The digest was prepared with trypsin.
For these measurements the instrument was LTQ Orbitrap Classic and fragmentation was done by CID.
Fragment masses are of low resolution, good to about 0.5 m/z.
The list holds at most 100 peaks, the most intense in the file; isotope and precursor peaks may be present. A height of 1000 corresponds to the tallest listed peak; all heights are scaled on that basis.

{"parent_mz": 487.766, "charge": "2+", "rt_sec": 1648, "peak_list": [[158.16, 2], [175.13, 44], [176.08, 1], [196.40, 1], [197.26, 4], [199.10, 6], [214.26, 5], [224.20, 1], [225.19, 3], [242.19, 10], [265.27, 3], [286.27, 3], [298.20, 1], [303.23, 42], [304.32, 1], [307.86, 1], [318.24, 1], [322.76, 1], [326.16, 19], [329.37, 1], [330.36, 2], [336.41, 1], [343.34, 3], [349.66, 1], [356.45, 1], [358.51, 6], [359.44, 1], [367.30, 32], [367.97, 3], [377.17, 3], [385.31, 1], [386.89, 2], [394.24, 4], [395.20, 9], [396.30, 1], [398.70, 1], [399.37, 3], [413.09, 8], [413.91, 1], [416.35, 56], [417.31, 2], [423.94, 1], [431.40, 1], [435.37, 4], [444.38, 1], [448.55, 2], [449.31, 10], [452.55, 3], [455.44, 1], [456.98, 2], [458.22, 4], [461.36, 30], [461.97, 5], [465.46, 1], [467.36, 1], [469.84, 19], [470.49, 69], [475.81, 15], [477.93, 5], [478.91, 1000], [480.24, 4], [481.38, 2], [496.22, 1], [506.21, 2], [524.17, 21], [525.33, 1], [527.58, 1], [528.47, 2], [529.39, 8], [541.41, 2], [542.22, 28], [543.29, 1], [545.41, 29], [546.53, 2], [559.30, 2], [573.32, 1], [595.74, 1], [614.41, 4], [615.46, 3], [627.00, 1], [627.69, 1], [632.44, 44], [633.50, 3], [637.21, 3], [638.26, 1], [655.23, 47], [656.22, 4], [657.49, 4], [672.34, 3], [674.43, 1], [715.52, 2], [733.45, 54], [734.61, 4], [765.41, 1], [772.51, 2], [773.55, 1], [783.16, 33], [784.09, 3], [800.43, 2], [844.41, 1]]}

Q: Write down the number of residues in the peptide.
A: 8 amino acid residues.

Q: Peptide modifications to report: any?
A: No, none to report.

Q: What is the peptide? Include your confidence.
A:
  QLTSELQR (0.99)

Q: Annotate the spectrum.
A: 478.91 is precursor-H2O++, 416.35 is y3+, 733.45 is y6+, 175.13 is y1+, 632.44 is y5+, 303.23 is y2+, 367.30 is y6++, 545.41 is y4+, 542.22 is b5-NH3+, 734.61 is y6+ 13C, 633.50 is y5+ 13C, 546.53 is y4+ 13C, 417.31 is y3+ 13C, 543.29 is b5-NH3+ 13C

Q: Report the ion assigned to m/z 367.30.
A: m/z 367.30 is due to y6++, that is, the last 6 residues (TSELQR), charge 2+.

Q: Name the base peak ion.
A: The peak at m/z 478.91 belongs to precursor-H2O++, i.e. the whole peptide after loss of water.

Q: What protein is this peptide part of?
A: Membrane protein (BatF92_02180, A0A0P0F000), residues 52 to 59.

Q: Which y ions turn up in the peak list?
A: y1, y2, y3, y4, y5 and y6.